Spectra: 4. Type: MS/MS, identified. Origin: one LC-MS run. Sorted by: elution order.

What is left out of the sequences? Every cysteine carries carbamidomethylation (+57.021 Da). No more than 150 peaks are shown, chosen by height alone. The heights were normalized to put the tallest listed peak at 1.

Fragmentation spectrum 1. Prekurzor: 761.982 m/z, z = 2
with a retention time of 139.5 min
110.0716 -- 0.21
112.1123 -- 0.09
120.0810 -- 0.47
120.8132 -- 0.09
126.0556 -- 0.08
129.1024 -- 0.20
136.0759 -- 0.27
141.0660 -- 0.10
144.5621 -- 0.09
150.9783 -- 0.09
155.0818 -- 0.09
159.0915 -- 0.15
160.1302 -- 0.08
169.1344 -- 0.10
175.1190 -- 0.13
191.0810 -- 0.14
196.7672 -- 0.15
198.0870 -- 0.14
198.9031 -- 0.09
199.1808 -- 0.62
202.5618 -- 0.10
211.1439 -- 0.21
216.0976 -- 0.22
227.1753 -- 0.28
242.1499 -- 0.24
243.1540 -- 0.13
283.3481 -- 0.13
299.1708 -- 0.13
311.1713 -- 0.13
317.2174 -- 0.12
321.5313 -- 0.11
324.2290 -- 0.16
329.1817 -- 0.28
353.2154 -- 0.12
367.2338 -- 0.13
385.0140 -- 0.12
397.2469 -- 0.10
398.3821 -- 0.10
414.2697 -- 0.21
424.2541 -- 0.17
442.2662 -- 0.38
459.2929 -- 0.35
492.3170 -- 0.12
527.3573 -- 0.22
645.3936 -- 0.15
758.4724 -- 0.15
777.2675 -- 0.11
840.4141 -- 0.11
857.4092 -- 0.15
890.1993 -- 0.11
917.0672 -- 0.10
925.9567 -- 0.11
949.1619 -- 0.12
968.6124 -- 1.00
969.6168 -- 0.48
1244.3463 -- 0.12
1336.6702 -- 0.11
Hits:
1) LLGSALPLLSVAQLK: 90%
PTMs: none
Calculated mass: 1521.9494 Da
Bonds covered: 6 of 14
Protein match: Myb-binding protein 1A (mybbp1a, A0A8C4F7H1)
Protein's organism: Dicentrarchus labrax
Fragment annotation: 129.1024 is y1-H2O; 198.0870 is GSA-H2O internal; 199.1808 is a2; 216.0976 is GSA internal; 227.1753 is b2; 299.1708 is VAQ internal; 324.2290 is LPL internal; 329.1817 is LGSA internal; 353.2154 is b4-H2O; 414.2697 is a5; 424.2541 is b5-H2O; 442.2662 is b5; 459.2929 is y4; 645.3936 is y6; 758.4724 is y7; 968.6124 is y9; 969.6168 is y9 iso1

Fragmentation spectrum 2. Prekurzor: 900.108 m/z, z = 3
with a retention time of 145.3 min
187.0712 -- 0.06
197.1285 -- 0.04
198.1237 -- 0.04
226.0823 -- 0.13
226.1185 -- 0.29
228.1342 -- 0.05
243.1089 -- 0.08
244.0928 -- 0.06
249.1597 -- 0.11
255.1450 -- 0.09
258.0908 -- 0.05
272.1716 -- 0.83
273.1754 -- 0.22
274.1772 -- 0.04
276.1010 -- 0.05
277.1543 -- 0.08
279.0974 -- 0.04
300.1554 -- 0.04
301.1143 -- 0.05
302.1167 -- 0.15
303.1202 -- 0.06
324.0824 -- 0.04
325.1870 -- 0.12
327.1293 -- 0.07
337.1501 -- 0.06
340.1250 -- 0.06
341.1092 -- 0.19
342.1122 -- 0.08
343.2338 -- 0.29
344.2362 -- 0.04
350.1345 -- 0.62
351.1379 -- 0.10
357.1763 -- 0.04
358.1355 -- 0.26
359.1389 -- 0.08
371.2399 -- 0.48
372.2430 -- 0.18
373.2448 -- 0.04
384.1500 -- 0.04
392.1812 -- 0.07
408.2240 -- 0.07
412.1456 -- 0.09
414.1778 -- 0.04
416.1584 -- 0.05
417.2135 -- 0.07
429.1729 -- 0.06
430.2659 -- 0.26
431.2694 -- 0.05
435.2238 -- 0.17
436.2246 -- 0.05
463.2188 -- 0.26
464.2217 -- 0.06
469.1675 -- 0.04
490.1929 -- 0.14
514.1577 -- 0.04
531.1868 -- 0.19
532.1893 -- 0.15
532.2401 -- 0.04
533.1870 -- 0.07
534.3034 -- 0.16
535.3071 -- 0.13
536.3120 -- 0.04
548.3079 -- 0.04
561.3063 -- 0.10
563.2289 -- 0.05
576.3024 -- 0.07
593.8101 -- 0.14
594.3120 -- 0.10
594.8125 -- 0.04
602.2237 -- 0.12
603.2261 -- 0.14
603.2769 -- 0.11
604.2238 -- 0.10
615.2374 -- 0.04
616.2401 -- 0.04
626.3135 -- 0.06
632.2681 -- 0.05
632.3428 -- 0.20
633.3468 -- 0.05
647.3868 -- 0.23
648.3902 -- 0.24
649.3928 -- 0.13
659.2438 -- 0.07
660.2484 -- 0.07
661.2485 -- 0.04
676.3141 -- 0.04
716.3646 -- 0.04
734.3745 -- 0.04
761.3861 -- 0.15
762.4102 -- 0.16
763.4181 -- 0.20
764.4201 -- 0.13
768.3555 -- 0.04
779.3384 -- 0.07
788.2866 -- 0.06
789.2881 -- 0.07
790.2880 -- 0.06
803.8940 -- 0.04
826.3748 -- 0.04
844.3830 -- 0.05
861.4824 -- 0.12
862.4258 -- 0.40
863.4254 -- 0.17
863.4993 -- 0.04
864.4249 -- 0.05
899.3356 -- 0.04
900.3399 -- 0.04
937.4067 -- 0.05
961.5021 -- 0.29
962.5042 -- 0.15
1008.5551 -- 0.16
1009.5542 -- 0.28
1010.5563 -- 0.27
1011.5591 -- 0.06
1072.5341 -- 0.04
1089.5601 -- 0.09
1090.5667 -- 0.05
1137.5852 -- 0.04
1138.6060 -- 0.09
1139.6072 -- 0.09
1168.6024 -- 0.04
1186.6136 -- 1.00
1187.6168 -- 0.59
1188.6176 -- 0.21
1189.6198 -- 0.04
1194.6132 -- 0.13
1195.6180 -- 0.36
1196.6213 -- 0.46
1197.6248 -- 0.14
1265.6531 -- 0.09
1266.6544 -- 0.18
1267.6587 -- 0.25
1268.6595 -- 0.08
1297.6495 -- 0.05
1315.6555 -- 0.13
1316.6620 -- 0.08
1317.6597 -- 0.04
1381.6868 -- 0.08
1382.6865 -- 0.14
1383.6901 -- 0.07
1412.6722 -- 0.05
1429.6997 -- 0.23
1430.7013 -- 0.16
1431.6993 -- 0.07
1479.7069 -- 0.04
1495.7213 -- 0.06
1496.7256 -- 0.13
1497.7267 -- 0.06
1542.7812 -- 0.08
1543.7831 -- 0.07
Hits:
1) ADYIISAFGSMLNEPQVTEAMSPVK: 99%
PTMs: none
Calculated mass: 2697.3030 Da
Bonds covered: 17 of 24
Protein match: Dihydropyrimidine dehydrogenase [NADP(+)] (dpydb, A0A8C4DAH5)
Protein's organism: Dicentrarchus labrax
Fragment annotation: 187.0712 is b2; 258.0908 is GSM-H2O internal; 276.1010 is GSM internal; 325.1870 is PQV internal; 343.2338 is y3; 344.2362 is y3 iso1; 350.1345 is b3; 351.1379 is b3 iso1; 357.1763 is LNE internal; 392.1812 is DYI internal; 430.2659 is y4; 431.2694 is y4 iso1; 435.2238 is a4; 436.2246 is a4 iso1; 463.2188 is b4; 464.2217 is b4 iso1; 548.3079 is a5; 561.3063 is y5; 576.3024 is b5; 593.8101 is y11^2; 594.3120 is y11^2 iso1; 594.8125 is y11^2 iso2; 626.3135 is PQVTEA internal; 632.3428 is y6; 633.3468 is y6 iso1; 716.3646 is b7-H2O; 734.3745 is b7; 761.3861 is y7; 862.4258 is y8; 863.4254 is y8 iso1; 864.4249 is y8 iso2; 961.5021 is y9; 962.5042 is y9 iso1; 1072.5341 is y10-NH3; 1089.5601 is y10; 1090.5667 is y10 iso1; 1168.6024 is y11-H2O; 1186.6136 is y11; 1187.6168 is y11 iso1; 1188.6176 is y11 iso2; 1189.6198 is y11 iso3; 1297.6495 is y12-H2O; 1315.6555 is y12; 1316.6620 is y12 iso1; 1317.6597 is y12 iso2; 1412.6722 is y13-NH3; 1429.6997 is y13; 1430.7013 is y13 iso1; 1431.6993 is y13 iso2; 1542.7812 is y14; 1543.7831 is y14 iso1

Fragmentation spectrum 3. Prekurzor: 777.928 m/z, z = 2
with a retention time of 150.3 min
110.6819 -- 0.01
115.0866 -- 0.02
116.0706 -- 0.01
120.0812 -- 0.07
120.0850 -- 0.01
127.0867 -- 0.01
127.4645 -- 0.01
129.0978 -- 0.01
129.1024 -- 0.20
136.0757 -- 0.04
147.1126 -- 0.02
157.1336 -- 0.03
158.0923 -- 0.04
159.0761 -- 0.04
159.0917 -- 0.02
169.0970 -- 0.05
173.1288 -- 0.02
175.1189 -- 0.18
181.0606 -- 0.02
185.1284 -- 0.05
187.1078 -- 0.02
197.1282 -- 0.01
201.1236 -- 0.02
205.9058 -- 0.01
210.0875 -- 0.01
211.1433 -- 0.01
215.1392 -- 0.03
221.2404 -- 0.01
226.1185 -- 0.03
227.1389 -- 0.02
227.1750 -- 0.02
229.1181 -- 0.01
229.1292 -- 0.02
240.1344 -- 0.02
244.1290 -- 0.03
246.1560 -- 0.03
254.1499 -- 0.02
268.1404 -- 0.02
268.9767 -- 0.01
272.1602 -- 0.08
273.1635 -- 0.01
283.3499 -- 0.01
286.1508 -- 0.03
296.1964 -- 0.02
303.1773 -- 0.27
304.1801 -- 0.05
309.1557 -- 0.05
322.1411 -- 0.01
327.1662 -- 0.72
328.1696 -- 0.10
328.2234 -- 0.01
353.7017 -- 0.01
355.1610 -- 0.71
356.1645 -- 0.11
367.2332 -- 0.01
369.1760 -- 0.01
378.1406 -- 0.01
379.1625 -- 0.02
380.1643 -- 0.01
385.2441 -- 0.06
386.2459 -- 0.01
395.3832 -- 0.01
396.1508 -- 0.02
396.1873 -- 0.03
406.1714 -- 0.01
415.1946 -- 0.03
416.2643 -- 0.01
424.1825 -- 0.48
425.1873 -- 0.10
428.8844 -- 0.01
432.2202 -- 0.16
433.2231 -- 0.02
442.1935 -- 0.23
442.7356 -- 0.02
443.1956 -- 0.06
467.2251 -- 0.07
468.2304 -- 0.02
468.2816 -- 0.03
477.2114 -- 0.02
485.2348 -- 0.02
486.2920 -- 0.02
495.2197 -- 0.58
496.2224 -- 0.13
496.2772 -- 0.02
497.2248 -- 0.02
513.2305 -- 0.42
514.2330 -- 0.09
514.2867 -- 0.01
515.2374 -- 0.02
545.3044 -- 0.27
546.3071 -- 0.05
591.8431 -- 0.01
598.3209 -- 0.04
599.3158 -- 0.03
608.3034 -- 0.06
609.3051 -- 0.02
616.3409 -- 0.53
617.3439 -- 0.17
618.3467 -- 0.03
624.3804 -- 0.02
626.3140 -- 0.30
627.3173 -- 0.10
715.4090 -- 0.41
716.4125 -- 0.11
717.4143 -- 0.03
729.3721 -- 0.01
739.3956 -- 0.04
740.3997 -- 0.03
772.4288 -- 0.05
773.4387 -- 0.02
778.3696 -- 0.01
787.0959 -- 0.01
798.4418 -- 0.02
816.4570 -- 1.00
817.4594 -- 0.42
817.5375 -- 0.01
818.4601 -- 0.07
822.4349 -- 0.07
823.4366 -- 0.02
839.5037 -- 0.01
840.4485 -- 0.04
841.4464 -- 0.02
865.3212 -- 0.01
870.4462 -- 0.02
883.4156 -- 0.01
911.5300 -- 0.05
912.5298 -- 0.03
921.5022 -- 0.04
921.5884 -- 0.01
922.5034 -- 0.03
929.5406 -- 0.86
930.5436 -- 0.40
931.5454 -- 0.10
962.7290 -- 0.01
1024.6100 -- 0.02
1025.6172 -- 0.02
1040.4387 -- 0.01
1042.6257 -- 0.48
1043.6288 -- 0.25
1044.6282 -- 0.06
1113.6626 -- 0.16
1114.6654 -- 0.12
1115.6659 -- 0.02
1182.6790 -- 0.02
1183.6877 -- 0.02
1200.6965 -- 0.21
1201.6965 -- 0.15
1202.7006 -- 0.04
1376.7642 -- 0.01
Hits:
1) [-17.0265]-QSGVSALLTVALEGAR: 99%
PTMs: cyclisation to pyroglutamate on the N-terminus
Calculated mass: 1553.8413 Da
Bonds covered: 12 of 15
Fragment annotation: 157.1336 is AL-CO internal; 158.0923 is y1-NH3; 159.0761 is SA internal; 169.0970 is VS-H2O internal; 173.1288 is TV-CO internal; 175.1189 is y1; 181.0606 is b2-H2O; 185.1284 is AL internal; 187.1078 is VS internal; 197.1282 is LT-H2O internal; 201.1236 is TV internal; 215.1392 is LT internal; 226.1185 is SGV-H2O internal; 227.1750 is LL internal; 229.1292 is y2-NH3; 244.1290 is SGV internal; 246.1560 is y2; 254.1499 is SAL-H2O internal; 272.1602 is SAL internal; 273.1635 is SAL internal iso1; 286.1508 is y3-NH3; 303.1773 is y3; 304.1801 is y3 iso1; 327.1662 is a4; 328.1696 is a4 iso1; 328.2234 is LLT internal; 355.1610 is b4; 356.1645 is b4 iso1; 385.2441 is SALL internal; 386.2459 is SALL internal iso1; 415.1946 is y4-NH3; 424.1825 is b5-H2O; 425.1873 is b5-H2O iso1; 432.2202 is y4; 433.2231 is y4 iso1; 442.1935 is b5; 443.1956 is b5 iso1; 485.2348 is a6; 495.2197 is b6-H2O; 496.2224 is b6-H2O iso1; 497.2248 is b6-H2O iso2; 513.2305 is b6; 514.2330 is b6 iso1; 515.2374 is b6 iso2; 545.3044 is y5; 546.3071 is y5 iso1; 591.8431 is y12-H2O^2; 598.3209 is a7; 599.3158 is y6-NH3; 608.3034 is b7-H2O; 609.3051 is b7-H2O iso1; 616.3409 is y6; 617.3439 is y6 iso1; 618.3467 is y6 iso2; 626.3140 is b7; 627.3173 is b7 iso1; 715.4090 is y7; 716.4125 is y7 iso1; 717.4143 is y7 iso2; 739.3956 is b8; 740.3997 is b8 iso1; 798.4418 is y8-H2O; 816.4570 is y8; 817.4594 is y8 iso1; 818.4601 is y8 iso2; 822.4349 is b9-H2O; 823.4366 is b9-H2O iso1; 840.4485 is b9; 841.4464 is b9 iso1; 911.5300 is y9-H2O; 912.5298 is y9-H2O iso1; 921.5022 is b10-H2O; 922.5034 is b10-H2O iso1; 929.5406 is y9; 930.5436 is y9 iso1; 931.5454 is y9 iso2; 1024.6100 is y10-H2O; 1025.6172 is y10-H2O iso1; 1042.6257 is y10; 1043.6288 is y10 iso1; 1044.6282 is y10 iso2; 1113.6626 is y11; 1114.6654 is y11 iso1; 1115.6659 is y11 iso2; 1182.6790 is y12-H2O; 1183.6877 is y12-H2O iso1; 1200.6965 is y12; 1201.6965 is y12 iso1; 1202.7006 is y12 iso2

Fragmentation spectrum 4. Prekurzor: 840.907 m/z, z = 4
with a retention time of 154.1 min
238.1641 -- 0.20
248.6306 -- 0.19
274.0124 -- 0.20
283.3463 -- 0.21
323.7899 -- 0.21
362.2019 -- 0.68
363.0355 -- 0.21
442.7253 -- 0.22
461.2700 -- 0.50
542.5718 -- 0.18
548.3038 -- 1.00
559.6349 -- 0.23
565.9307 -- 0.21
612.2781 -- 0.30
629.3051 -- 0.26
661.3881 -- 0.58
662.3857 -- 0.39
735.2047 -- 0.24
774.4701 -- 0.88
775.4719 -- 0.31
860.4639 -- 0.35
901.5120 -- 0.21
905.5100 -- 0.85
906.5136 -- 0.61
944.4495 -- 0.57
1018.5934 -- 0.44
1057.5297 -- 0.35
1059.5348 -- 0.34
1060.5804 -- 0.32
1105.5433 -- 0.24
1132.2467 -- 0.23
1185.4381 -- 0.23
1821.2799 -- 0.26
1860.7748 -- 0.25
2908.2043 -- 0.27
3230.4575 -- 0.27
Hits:
1) IACANVLSDLYAMGITECDNMLMLLSVSQK: 90%
PTMs: only the fixed ones
Calculated mass: 3359.5944 Da
Bonds covered: 10 of 29
Protein match: selenide, water dikinase (A0A8C4E5E9)
Protein's organism: Dicentrarchus labrax
Fragment annotation: 362.2019 is y3; 461.2700 is y4; 548.3038 is y5; 612.2781 is b6-NH3; 629.3051 is b6; 661.3881 is y6; 662.3857 is y6 iso1; 774.4701 is y7; 775.4719 is y7 iso1; 905.5100 is y8; 906.5136 is y8 iso1; 944.4495 is b9; 1018.5934 is y9; 1057.5297 is b10; 3230.4575 is y29-NH3

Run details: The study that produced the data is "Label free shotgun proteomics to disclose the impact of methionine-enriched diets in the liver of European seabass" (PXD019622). The biological material was derived from Dicentrarchus labrax. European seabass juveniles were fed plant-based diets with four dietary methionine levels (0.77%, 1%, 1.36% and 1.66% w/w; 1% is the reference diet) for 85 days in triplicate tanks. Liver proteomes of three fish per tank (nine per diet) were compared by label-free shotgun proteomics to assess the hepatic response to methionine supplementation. The peptides result from digestion with trypsin. These spectra were measured on Q Exactive.